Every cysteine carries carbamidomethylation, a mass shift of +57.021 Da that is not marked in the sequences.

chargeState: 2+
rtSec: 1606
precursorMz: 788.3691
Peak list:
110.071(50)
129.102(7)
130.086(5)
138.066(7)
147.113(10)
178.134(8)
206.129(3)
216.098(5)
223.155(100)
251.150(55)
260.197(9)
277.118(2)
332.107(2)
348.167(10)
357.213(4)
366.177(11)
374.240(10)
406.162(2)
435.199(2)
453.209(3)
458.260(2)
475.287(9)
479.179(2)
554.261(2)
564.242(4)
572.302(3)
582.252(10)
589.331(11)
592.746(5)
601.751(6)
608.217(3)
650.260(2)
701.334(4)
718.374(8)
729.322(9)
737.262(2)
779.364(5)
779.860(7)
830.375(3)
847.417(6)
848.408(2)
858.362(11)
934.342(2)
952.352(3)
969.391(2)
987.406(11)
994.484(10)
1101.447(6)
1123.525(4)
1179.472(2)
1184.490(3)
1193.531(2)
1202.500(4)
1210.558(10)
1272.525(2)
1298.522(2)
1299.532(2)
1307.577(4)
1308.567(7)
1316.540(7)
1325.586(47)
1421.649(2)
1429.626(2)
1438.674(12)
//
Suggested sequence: HIDSEFEENTNLK
Match confidence: 99%
Other candidates: none in contention
Molecular formula: C67H102N18O26 | Precursor error: +1.5 ppm | Backbone bonds with an ion: 12 of 12 | Measured neutral mass: 1574.724 Da
Peak labels: immonium H = 110.071 | y1-H2O = 129.102 | y1-NH3 = 130.086 | y1 = 147.113 | internal-NT = 216.098 | a2 = 223.155 | b2 = 251.150 | y2 = 260.197 | internal-EF = 277.118 | internal-DSE = 332.107 | b3-H2O = 348.167 | y3-NH3 = 357.213 | b3 = 366.177 | y3 = 374.240 | internal-EFE = 406.162 | b4-H2O = 435.199 | b4 = 453.209 | y4-NH3 = 458.260 | y4 = 475.287 | internal-DSEF = 479.179 | a5 = 554.261 | b5-H2O = 564.242 | y5-NH3 = 572.302 | b5 = 582.252 | y5 = 589.331 | b10-H2O 2+ = 592.746 | b10 2+ = 601.751 | b11-NH3 2+ = 650.260 | y6 = 718.374 | b6 = 729.322 | precursor-H2O 2+ = 779.364 | precursor-NH3 2+ = 779.860 | y7 = 847.417 | b7 = 858.362 | b8-H2O = 969.391 | b8 = 987.406 | y8 = 994.484 | b9 = 1101.447 | y9 = 1123.525 | b10-H2O = 1184.490 | y10-NH3 = 1193.531 | b10 = 1202.500 | y10 = 1210.558 | b11-H2O = 1298.522 | b11-H2O isotope = 1299.532 | y11-H2O = 1307.577 | y11-NH3 = 1308.567 | b11 = 1316.540 | y11 = 1325.586 | y12-NH3 = 1421.649 | b12 = 1429.626 | y12 = 1438.674

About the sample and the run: Recorded for this sample: run type: standard. The fragments were produced by HCD. These are synthetic peptides, not a digest.